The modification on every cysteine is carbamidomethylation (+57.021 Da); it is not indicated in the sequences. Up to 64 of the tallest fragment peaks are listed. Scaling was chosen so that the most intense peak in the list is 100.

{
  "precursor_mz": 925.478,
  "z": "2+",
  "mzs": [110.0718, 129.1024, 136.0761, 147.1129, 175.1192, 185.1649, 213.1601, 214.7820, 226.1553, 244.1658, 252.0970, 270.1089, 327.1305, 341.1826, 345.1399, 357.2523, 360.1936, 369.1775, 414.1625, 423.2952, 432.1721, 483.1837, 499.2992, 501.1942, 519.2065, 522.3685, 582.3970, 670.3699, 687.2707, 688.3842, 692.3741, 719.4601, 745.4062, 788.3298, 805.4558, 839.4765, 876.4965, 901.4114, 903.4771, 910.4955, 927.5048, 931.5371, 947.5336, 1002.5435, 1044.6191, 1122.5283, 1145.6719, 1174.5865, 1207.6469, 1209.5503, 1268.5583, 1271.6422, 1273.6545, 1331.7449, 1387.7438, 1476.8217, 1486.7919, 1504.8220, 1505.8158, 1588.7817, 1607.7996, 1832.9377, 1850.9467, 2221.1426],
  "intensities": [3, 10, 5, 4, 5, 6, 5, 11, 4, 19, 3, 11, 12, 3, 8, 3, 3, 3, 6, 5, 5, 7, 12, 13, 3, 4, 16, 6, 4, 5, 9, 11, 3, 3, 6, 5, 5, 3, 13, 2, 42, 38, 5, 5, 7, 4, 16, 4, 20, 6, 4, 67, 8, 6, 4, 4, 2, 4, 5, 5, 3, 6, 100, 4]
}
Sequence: [+42.0106]-ASSGSSWTLPDHPKLPK [high]
PTMs: acetylation on the N-terminus | Elemental formula: C83H128N22O26 | Theoretical neutral mass: 1848.9370 Da | Intensity explained: 35% | Cleavages seen: 11 of 16 | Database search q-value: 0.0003 | Protein match: phosphoglycerate mutase (2,3-diphosphoglycerate-independent) (LOC100835392, I1HST7) | Observed mass: 1848.941 Da | Stretches of unproven order: A1-G4, P10-D11, P13-K14
Peak assignments:
y1	147.1129
y2	244.1658
y3	357.2523
y5	582.3970
y6	719.4601
y8	931.5371
y9	1044.6191
y10	1145.6719
y11	1331.7449
y13	1505.8158
b4	345.1399
b5	432.1721
b6	519.2065
b12	1268.5583
y1-18	129.1024
y2-18	226.1553
b3-18	270.1089
b4-18	327.1305
b5-18	414.1625
b6-18	501.1942
b7-18	687.2707
b8-18	788.3298
b9-18	901.4114
b15-18	1588.7817
Imm-H	110.0718

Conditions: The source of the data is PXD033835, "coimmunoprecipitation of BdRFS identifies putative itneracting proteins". Organism: Brachypodium distachyon. Cleavage enzyme: trypsin. The mass spectrometer was Q Exactive HF. Note that fragments of known charge are reported as if singly charged.